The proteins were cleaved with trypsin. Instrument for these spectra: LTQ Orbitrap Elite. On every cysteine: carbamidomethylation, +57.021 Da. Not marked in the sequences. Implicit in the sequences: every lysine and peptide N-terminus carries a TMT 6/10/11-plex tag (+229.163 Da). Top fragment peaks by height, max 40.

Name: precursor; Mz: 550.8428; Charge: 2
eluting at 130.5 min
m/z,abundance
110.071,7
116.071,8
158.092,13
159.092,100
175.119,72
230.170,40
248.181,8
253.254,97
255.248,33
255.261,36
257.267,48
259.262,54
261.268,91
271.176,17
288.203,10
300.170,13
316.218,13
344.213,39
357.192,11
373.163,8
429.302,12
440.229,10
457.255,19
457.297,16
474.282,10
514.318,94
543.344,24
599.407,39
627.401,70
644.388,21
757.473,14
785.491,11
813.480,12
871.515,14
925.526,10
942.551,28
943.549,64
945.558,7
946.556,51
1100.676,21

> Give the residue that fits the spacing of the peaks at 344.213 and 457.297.
With a residue mass of 113.084, leucine or isoleucine (L/I) matches the gap of 113.084.

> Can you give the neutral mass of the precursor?
Subtract 1.00728 from the m/z and multiply the result by 2: 1099.671 Da.

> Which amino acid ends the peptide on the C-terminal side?
Arginine, i.e. R.

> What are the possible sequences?
NIGIWLR (confidence 99%)

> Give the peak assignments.
175.119  y1
288.203  y2
474.282  y3
644.388  y5
757.473  y6
344.213  b1
457.297  b2
514.318  b3
627.401  b4
813.480  b5
158.092  y1-17
271.176  y2-17
457.255  y3-17
316.218  a1
429.302  a2
599.407  a4
785.491  a5
1100.676  prec
300.170  internal IW
357.192  internal GIW
159.092  imm W
230.170  intact tag

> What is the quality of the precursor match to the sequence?
Using the theoretical m/z of 550.8425, one obtains an error of +0.5 ppm.

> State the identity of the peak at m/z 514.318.
The signal at m/z 514.318 corresponds to b3, namely the first 3 residues (NIG), charge 1+.

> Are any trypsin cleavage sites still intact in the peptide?
Missed cleavages: none.

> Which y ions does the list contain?
y1, y2, y3, y5 and y6.